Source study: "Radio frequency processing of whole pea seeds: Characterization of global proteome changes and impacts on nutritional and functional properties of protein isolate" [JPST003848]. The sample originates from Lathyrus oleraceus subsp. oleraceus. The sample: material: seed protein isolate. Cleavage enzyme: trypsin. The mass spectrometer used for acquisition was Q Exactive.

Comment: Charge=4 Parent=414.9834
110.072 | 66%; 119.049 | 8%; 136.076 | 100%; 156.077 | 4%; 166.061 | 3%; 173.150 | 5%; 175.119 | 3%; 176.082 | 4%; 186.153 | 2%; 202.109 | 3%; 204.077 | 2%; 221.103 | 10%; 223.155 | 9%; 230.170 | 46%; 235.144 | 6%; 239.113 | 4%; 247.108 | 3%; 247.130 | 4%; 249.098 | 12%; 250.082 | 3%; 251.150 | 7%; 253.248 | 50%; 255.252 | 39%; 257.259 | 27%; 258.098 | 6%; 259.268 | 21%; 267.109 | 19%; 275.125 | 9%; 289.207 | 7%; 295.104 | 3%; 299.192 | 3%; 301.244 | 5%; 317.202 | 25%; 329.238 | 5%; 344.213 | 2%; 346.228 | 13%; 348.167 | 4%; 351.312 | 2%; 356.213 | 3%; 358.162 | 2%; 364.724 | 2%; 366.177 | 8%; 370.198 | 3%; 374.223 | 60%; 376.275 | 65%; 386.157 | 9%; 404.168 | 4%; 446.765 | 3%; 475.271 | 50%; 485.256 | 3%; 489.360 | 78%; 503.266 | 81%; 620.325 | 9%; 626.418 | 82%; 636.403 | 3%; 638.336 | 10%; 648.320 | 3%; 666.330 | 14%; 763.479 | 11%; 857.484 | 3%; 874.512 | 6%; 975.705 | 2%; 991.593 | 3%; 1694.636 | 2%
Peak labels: y1 (376.275); y2 (489.360); y3 (626.418); y4 (763.479); y5²⁺ (446.765); y6 (991.593); b1 (317.202); b2 (374.223); b3 (503.266); b4 (666.330); y5-H2O (874.512); b2-H2O (356.213); b3-H2O (485.256); b4-H2O (648.320); a1 (289.207); a2 (346.228); a3 (475.271); a4 (638.336); internal HL-CO (223.155); internal EH-CO (239.113); internal HH-CO (247.130); internal EH-H2O (249.098); internal HL (251.150); internal EH (267.109); internal HH (275.125); internal VEH-H2O (348.167); internal VEH (366.177); internal EHH-H2O (386.157); internal EHH (404.168); immonium H (110.072); immonium Y (136.076); cleaved tag (230.170)
Assignment: [+229.1629]-SGEYVEHHLK[+229.1629], 99%
Formula: C69[13C]8H119N17[15N]2O21
Calculated monoisotopic mass: 1655.9037 Da
Intensity explained: 77%
Cleavages seen: 9 of 9
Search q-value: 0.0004
Protein match: Calnexin homolog (KIW84_071049, A0A9D4ZT44)
Organism: Pisum sativum
Precursor neutral mass: 1655.904 Da